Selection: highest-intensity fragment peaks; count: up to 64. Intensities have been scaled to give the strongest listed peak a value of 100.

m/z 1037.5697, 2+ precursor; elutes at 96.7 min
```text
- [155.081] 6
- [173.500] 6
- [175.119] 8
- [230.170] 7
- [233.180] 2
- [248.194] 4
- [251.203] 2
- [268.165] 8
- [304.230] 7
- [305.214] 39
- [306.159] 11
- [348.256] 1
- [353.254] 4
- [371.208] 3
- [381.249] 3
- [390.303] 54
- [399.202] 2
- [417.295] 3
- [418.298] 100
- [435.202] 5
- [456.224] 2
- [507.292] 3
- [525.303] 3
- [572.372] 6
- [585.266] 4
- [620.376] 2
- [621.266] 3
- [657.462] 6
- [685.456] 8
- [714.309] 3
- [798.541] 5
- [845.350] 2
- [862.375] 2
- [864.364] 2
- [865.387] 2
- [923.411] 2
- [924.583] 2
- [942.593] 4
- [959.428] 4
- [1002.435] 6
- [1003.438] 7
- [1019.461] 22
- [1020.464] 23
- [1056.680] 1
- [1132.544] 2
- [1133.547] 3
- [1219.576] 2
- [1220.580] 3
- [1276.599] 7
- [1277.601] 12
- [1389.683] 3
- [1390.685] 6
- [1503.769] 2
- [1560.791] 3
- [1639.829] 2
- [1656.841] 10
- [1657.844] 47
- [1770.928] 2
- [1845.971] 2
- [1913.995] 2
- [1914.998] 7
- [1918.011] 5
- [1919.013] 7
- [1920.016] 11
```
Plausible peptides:
1. [TMTpro]-LPGLIGSIPGPFGEEMR (very strong, 99%)
Mods: a TMTpro tag on the N-terminus
Chemical formula: C88[13C]7H153N21[15N]2O26S
Calculated mass: 2073.1253 Da
Error: -0.2 ppm
Intensity explained: 68%
Bond coverage: 12 of 16
Organism: Rattus norvegicus
Residues whose order the peaks leave open: P2-G3, P9-G10, P11-F12, G13-E14
Interpreted peaks: [(175.119, "y1"), (306.159, "y2"), (435.202, "y3"), (621.266, "y5"), (865.387, "y7"), (1019.461, "y9"), (1132.544, "y10"), (1219.576, "y11"), (1276.599, "y12"), (1389.683, "y13"), (1656.841, "y16"), (418.298, "b1"), (572.372, "b3"), (685.456, "b4"), (798.541, "b5"), (942.593, "b7"), (1002.435, "y9-NH3"), (924.583, "b7-H2O"), (390.303, "a1"), (657.462, "a4"), (155.081, "int. PG"), (268.165, "int. PGL"), (381.249, "int. PGLI"), (399.202, "int. PGPF"), (456.224, "int. PGPFG"), (525.303, "int. PGLIGS"), (585.266, "int. PGPFGE"), (305.214, "tag ion"), (1003.438, "y9-NH3 isotope"), (1020.464, "y9 isotope"), (1133.547, "y10 isotope")]

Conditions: Sample source (organism): Rattus norvegicus. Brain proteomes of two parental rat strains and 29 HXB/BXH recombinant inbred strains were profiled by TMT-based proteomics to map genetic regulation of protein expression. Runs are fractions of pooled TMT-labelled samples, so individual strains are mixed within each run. Conditions of this sample: material: whole brain. Digestion enzyme: trypsin. For these measurements the instrument was Orbitrap Fusion and fragmentation was done by HCD.